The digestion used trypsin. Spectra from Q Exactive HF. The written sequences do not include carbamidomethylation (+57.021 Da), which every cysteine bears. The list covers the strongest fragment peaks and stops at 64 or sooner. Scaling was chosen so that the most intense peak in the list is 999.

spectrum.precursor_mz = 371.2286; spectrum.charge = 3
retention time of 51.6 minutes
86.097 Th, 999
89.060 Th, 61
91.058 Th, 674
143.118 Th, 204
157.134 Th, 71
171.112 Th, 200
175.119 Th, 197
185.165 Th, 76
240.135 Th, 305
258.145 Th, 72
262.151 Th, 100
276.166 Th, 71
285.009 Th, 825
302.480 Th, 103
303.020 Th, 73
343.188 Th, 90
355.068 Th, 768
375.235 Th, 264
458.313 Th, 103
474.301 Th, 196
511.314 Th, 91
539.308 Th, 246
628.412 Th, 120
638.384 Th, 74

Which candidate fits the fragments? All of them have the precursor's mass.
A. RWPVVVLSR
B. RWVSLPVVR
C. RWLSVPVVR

Option A.

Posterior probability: 99%
Peak annotations: y1 +R (175.119) | y2 +S (262.151) | y3 +L (375.235) | y4 +V (474.301) | b2 +RW (343.188) | b4 +PV (539.308) | a4 (511.314) | imm L/I (86.097)